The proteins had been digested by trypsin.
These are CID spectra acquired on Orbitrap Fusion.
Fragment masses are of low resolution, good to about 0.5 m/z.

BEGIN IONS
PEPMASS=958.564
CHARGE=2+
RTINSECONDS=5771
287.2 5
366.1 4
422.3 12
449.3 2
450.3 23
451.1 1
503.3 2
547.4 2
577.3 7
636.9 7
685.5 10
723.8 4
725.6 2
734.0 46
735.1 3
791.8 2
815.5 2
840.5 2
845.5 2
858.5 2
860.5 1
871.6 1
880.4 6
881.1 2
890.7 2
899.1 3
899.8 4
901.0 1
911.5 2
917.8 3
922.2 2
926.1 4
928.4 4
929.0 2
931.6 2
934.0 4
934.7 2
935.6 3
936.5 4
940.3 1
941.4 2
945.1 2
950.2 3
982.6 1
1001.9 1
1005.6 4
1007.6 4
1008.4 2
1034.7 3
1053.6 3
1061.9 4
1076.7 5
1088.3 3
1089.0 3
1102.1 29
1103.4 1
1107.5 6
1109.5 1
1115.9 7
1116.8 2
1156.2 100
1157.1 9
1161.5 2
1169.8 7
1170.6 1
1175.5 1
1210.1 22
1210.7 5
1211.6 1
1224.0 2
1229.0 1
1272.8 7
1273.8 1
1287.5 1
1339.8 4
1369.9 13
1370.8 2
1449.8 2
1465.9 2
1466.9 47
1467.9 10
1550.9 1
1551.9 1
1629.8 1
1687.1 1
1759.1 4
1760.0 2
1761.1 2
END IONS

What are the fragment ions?
577.3: y5; 1005.6: y7 +AK(tmt); 503.3: y7++; 1076.7: y8 +A; 1272.8: y10 +PV; 636.9: y10++; 1369.9: y11 +P; 685.5: y11++; 1466.9: y12 +P; 734.0: y12++; 815.5: y13++ +Y; 287.2: b1 +(tmt)-G; 450.3: b2 +Y; 547.4: b3 +P; 840.5: b6 +PPV; 911.5: b7 +A; 982.6: b8 +A; 1339.8: b9 +K(tmt); 422.3: a2; 451.1: b2 M+1; 1273.8: y10 M+1; 1370.8: y11 M+1; 1467.9: y12 M+1

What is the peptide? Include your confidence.
(tmt)-GYPPPVAAK(tmt)PTFGR [very high, 99%]

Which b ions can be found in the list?
b1, b2, b3, b6, b7, b8 and b9.

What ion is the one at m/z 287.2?
Ion: b1. m/z: 287.2. Corresponds to the first residue (G), charge 1+.